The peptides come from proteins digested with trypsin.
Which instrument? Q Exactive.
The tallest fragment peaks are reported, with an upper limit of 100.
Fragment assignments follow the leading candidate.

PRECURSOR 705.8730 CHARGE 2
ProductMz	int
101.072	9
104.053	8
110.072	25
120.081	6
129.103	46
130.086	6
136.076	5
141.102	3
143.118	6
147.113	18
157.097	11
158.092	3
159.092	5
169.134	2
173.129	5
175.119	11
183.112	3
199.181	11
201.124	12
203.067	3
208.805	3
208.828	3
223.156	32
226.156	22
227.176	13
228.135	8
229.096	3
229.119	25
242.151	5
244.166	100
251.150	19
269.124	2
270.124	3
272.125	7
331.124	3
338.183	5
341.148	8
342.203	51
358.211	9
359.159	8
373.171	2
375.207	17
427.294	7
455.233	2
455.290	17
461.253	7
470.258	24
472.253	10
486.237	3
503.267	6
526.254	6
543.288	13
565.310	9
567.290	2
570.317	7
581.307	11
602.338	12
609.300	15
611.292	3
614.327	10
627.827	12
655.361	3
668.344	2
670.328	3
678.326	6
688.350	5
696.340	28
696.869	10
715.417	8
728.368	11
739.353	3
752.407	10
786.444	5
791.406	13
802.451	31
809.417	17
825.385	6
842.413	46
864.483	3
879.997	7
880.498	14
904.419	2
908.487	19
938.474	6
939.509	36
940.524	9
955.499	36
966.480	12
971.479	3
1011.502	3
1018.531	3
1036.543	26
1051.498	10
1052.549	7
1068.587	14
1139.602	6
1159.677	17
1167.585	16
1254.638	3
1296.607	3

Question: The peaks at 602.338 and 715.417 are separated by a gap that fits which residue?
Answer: Spacing 113.079 -> leucine or isoleucine (L/I), residue mass 113.084.

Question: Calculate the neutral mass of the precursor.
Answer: 1409.731 Da, from (m/z − 1.00728) × 2.

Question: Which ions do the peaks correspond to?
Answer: 147.113 = y(1), 244.166 = y(2), 375.207 = y(3), 503.267 = y(4), 602.338 = y(5), 715.417 = y(6), 358.211 = y(6)++, 802.451 = y(7), 939.509 = y(8), 470.258 = y(8)++, 570.317 = y(10)++, 627.827 = y(11)++, 157.097 = b(2), 272.125 = b(3), 359.159 = b(4), 609.300 = b(6), 809.417 = b(8), 908.487 = b(9), 1036.543 = b(10), 1167.585 = b(11), 130.086 = y(1)-NH3, 226.156 = y(2)-H2O, 486.237 = y(4)-NH3, 461.253 = y(8)-H2O++, 341.148 = b(4)-H2O, 678.326 = b(7)-H2O, 791.406 = b(8)-H2O, 1018.531 = b(10)-H2O, 129.103 = a(2), 581.307 = a(6), 696.869 = precursor-H2O++, 173.129 = internal SL-CO, 183.112 = internal SL-H2O, 201.124 = internal SL, 203.067 = internal DS, 223.156 = internal LH-CO, 228.135 = internal VQ, 251.150 = internal LH, 338.183 = internal SLH, 101.072 = imm. Q, 104.053 = imm. M, 110.072 = imm. H

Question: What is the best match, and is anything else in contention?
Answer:
- GVDSLHSIVQMPK 0.99

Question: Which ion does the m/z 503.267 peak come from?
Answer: m/z 503.267 is y(4): the last 4 residues (QMPK), charge 1+.

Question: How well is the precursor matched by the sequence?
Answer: The mass error is -1.6 ppm, as the calculated m/z is 705.8741.